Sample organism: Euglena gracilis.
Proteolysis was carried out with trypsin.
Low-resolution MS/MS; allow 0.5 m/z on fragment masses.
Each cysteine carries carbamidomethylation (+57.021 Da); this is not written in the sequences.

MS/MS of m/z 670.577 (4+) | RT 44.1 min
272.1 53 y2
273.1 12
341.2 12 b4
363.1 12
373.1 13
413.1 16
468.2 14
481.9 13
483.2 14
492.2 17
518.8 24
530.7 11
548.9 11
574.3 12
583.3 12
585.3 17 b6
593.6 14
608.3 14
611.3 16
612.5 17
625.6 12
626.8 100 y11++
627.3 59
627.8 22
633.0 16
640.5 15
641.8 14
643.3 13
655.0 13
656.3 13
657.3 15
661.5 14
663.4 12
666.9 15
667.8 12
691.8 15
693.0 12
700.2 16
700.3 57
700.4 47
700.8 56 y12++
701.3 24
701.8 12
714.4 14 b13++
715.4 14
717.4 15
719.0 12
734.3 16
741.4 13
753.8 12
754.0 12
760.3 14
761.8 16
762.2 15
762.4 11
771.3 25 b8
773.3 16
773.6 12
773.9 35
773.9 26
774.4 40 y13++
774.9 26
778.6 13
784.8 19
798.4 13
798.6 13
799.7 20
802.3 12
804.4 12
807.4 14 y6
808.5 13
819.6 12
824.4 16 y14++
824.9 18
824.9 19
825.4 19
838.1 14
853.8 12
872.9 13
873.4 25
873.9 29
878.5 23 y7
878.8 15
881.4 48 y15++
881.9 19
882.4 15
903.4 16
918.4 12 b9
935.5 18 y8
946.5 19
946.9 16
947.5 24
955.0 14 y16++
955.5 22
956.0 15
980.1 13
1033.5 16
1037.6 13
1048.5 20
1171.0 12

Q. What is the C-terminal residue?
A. It is arginine (R).

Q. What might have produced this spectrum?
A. AIGVEDDAFNTFFSETGAGK(gg)HVPR
Posterior probability: 99%
Alternatives: nothing close

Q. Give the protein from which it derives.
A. Tubulin alpha chain (TUBA, P33625), residues 41 to 64; it is shared, with other genes numbering 1.

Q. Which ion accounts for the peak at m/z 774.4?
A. The peak at m/z 774.4 belongs to y13++, i.e. the last 13 residues (FFSETGAGKHVPR), charge 2+.